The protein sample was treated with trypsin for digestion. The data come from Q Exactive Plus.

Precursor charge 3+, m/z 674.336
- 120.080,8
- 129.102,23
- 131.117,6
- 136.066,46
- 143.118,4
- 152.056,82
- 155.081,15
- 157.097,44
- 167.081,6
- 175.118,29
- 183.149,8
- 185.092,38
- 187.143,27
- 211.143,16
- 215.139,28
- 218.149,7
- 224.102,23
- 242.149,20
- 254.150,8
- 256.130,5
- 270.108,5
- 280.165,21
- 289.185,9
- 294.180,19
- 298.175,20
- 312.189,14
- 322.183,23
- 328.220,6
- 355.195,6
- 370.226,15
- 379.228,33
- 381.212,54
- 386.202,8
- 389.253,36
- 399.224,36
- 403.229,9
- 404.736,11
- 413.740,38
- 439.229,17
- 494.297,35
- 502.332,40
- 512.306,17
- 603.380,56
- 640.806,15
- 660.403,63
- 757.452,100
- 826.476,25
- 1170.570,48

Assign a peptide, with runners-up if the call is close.
SPLTILQDDNS(+79.97)PGTLTLR (confidence 99%)

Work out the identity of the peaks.
757.452: y7+; 660.403: y6+; 603.380: y5+; 381.212: b4-H2O+; 1170.570: y11-H3PO4+; 157.097: a2+; 502.332: y4+; 413.740: y8-H3PO4++; 185.092: b2+; 389.253: y3+; 399.224: b4+; 494.297: b5-H2O+; 379.228: y7++; 175.118: y1+; 215.139: int LT; 187.143: int LT-CO; 826.476: y8-H3PO4+; 280.165: b3-H2O+; 298.175: b3+; 242.149: int LQ; 294.180: int PLT-H2O; 512.306: b5+; 211.143: int PL; 155.081: int PG; 370.226: y7-H2O++; 312.189: int PLT; 183.149: int PL-CO; 328.220: int LTI; 167.081: b2-H2O+; 256.130: int PGT

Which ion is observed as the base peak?
mz=757.452; ion=y7+; description=the last 7 residues (PGTLTLR), charge 1+